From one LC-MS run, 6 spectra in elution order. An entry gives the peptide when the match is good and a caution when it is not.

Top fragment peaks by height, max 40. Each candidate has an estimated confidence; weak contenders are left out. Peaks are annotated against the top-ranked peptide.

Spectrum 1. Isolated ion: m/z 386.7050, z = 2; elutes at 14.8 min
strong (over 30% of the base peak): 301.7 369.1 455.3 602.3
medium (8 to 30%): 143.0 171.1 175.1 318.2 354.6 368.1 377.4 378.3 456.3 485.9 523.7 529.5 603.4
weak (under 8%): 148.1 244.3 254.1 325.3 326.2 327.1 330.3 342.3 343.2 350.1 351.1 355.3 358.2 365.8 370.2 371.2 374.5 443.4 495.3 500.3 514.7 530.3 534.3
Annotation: 301.7 is y5++ | 602.3 is y5 | 455.3 is y4 | 318.2 is b3 | 143.0 is a2 | 171.1 is b2 | 603.4 is y5 13C | 456.3 is y4 13C | 358.2 is y3 | 244.3 is y2
Best candidate: GLM[Oxidation]PNPK
ID confidence: moderate

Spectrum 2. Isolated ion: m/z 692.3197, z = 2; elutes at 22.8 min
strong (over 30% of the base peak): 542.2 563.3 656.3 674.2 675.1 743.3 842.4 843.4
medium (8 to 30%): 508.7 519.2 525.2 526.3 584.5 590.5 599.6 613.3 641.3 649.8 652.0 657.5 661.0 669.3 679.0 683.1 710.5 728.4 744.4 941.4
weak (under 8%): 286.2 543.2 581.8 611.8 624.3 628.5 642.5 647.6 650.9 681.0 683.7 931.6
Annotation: 842.4 is y7 | 743.3 is y6 | 656.3 is y5 | 542.2 is b5 | 843.4 is y7 13C | 744.4 is y6 13C | 641.3 is b6 | 525.2 is b5-NH3 | 613.3 is a6 | 599.6 is y10++ | 728.4 is b7 | 941.4 is y8 | 526.3 is b5-NH3 13C | 642.5 is b6 13C | 543.2 is b5 13C | 624.3 is b6-NH3
Best candidate: GEQQVVSGM[Oxidation]NYR
ID confidence: strong
Molecular formula: C56H90N18O21S

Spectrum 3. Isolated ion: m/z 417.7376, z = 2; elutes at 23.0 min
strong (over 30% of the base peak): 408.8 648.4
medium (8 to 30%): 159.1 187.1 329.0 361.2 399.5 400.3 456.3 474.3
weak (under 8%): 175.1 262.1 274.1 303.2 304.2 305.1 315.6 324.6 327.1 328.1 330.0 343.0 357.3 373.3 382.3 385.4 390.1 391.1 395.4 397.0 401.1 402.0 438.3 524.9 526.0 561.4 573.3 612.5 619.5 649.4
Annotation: 408.8 is parent-H2O++ | 361.2 is y3 | 474.3 is b5 | 456.3 is b5-H2O | 561.4 is b6 | 262.1 is b3 | 274.1 is y2 | 573.3 is y5
Best candidate: SSSLVSVR
ID confidence: weak
Runners-up: SSSVISVR, very weak; VSSSSLVR, very weak
Different peptides fit this precursor.

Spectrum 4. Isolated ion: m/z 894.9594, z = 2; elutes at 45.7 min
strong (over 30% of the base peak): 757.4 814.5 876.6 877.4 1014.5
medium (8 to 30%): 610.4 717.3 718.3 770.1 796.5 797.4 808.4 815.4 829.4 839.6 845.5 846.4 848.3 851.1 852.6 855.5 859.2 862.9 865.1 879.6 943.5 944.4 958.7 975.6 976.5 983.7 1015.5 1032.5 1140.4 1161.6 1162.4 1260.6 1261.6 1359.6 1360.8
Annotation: 814.5 is y8 | 1014.5 is y10 | 757.4 is y7 | 815.4 is y8 13C | 610.4 is b6-H2O | 1161.6 is y11 | 1260.6 is y12 | 943.5 is y9 | 1162.4 is y11 13C | 975.6 is b9 | 1032.5 is b10 | 1359.6 is y13 | 1261.6 is y12 13C | 1360.8 is y13 13C | 976.5 is b9 13C | 829.4 is b8-NH3
Best candidate: TQTVVVFAEGPQADQAK
ID confidence: strong
Molecular formula: C78H125N21O27

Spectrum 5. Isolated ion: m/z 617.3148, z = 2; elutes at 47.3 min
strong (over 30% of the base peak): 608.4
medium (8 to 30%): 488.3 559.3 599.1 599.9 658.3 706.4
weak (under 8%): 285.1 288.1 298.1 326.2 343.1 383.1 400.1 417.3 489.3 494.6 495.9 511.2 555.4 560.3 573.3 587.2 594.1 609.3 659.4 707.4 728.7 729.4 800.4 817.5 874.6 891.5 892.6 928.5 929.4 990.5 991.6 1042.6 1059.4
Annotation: 608.4 is parent-H2O++ | 706.4 is y6 | 559.3 is y5 | 658.3 is b6-NH3 | 488.3 is y4 | 891.5 is y8 | 511.2 is b5-NH3 | 417.3 is y3 | 990.5 is y9 | 288.1 is y2 | 707.4 is y6 13C | 729.4 is b7-NH3 | 326.2 is b3-NH3 | 892.6 is y8 13C | 495.9 is y9++ | 928.5 is b9-H2O | 991.6 is y9 13C | 560.3 is y5 13C | 659.4 is b6-NH3 13C | 489.3 is y4 13C
Best candidate: QDVGQFAAEIR
ID confidence: very strong
Molecular formula: C53H84N16O18

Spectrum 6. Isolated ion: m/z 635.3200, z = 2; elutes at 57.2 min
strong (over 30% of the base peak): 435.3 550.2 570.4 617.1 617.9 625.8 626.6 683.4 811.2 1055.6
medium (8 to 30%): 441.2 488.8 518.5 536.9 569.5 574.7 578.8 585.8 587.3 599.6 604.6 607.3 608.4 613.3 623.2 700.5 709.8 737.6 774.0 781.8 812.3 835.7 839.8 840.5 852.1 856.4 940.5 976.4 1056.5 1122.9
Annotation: 1055.6 is y8 | 626.6 is parent-H2O++ | 683.4 is y5 | 570.4 is y4 | 1056.5 is y8 13C | 700.5 is b6 | 441.2 is y3 or b4-H2O | 578.8 is y9++ | 587.3 is b5 | 940.5 is y7 | 976.4 is b8
Best candidate: LTDEQIEFFK
ID confidence: very strong
Molecular formula: C59H88N12O19

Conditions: The protease here was trypsin. Instrument used: LTQ Orbitrap Velos. Fragmentation used: CID. MS2 resolution: low (0.5 m/z tolerance).